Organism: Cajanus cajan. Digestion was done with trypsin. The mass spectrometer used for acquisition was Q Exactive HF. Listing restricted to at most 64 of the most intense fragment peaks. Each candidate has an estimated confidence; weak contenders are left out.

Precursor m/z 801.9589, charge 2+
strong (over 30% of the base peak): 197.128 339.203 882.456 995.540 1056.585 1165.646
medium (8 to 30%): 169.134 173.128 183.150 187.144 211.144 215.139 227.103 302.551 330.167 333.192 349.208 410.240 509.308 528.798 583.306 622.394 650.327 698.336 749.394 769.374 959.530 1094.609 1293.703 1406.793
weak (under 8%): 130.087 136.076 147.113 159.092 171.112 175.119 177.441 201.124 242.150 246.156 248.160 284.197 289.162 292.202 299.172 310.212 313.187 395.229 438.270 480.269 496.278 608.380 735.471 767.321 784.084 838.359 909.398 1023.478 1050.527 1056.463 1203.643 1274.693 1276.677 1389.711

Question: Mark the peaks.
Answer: y1+ +K 147.113, y2+ +T 248.160, y3+ +T 349.208, y4+ +F 496.278, y5+ +S 583.306, y6+ +D 698.336, y7+ +A 769.374, y8+ +L 882.456, y9+ +L 995.540, y10+ +V 1094.609, y11+ +A 1165.646, y12+ +Q 1293.703, y13+ +L 1406.793, b2+ +VP 197.128, b3+ +L 310.212, b4+ +Q 438.270, b5+ +A 509.308, b6+ +V 608.380, y1-NH3+ 130.087, y12-NH3+ 1276.677, b3-H2O+ 292.202, a2+ 169.134, int. AV 171.112, int. PL-CO 183.150, int. PL 211.144, int. LQ 242.150, int. AVL 284.197, int. QAV 299.172, int. LQA 313.187, int. PLQ 339.203, int. PLQA 410.240, int. PLQAVL 622.394

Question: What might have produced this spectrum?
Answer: VPLQAVLLADSFTTK
ID confidence: very high

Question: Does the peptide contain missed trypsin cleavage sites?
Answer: It has none.

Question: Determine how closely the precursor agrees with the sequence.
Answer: A theoretical m/z of 801.9587 puts the error at +0.2 ppm.